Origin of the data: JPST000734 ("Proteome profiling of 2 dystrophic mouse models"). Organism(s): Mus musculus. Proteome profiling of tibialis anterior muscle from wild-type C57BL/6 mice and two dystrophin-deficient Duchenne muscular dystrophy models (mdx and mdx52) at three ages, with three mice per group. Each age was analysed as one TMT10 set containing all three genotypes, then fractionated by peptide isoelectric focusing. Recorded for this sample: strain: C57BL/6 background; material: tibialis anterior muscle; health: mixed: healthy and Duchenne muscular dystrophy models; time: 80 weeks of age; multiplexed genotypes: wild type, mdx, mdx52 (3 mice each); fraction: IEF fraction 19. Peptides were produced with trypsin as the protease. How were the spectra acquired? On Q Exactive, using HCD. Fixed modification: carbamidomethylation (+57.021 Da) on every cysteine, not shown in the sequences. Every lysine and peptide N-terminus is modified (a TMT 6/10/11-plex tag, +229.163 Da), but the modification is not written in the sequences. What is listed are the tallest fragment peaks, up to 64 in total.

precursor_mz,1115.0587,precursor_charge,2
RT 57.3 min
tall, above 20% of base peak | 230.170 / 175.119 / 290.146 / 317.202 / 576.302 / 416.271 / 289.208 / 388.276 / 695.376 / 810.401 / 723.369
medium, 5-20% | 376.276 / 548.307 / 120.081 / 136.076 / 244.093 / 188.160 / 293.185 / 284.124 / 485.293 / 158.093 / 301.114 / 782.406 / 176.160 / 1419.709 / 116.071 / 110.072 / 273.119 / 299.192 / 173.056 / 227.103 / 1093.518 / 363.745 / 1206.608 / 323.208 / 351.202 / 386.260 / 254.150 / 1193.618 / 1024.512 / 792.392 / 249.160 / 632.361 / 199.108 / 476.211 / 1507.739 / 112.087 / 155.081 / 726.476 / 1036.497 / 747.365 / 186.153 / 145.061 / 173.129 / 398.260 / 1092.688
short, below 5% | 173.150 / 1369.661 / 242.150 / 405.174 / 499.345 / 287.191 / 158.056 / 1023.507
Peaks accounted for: 230.170 = cleaved tag | 175.119 = y1 | 290.146 = y2 | 317.202 = b1 | 576.302 = b3 | 416.271 = b2 | 289.208 = a1 | 388.276 = a2 | 695.376 = a4 | 810.401 = b5 | 723.369 = b4 | 548.307 = a3 | 120.081 = F immonium | 136.076 = Y immonium | 284.124 = internal-PEG | 158.093 = y1-NH3 | 782.406 = a5 | 1419.709 = y13 | 273.119 = y2-NH3 | 227.103 = internal-PE | 1093.518 = b8 | 1206.608 = b9 | 1193.618 = y11 | 792.392 = b5-H2O | 199.108 = internal-PE-CO | 476.211 = y4 | 112.087 = R-NH3 immonium | 1036.497 = b7 | 747.365 = y7 | 398.260 = b2-H2O | 1369.661 = b10 | 405.174 = y3 | 1023.507 = y9
Proposed sequence: SVCFSPEGLYLATVADDR
Certainty: 99%
Mods: only the fixed ones | Explained intensity: 74% | Bonds covered: 14 of 17 | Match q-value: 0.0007 | Protein: WD repeat and SOCS box-containing protein 2 (Wsb2, O54929) | Position in protein: 298-315 | Species: Mus musculus